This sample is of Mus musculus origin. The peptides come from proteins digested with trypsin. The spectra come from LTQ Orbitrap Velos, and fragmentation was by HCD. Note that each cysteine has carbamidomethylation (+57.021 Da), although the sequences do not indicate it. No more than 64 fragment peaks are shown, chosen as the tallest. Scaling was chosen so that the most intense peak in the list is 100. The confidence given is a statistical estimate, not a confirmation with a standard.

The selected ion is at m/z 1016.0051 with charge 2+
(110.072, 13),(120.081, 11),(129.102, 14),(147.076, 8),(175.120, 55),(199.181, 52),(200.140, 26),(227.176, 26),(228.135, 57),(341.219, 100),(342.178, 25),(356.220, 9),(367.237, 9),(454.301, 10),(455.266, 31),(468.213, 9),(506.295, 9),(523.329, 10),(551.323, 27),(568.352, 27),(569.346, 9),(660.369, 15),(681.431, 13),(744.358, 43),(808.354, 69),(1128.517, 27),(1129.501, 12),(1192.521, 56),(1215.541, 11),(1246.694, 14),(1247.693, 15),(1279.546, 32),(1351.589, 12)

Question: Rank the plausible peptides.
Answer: IINLNLASPASEPENSSM[Oxidation]K (confident, 99%)

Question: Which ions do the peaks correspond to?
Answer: y(4) 468.213, y(7) 808.354, y(11) 1192.521, y(12) 1279.546, b(2) 227.176, b(3) 341.219, b(4) 454.301, b(5) 568.352, b(6) 681.431, y(1)-H2O 129.102, y(7)-CH4SO 744.358, y(11)-CH4SO 1128.517, b(5)-NH3 551.323, a(2) 199.181, int IN-CO 200.140, int IN 228.135, int NLN 342.178, int INLN 455.266

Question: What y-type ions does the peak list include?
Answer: y4, y7, y11 and y12.

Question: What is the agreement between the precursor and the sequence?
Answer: Calculated m/z: 1016.0068; error: -1.7 ppm.

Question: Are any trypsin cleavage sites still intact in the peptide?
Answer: No, none.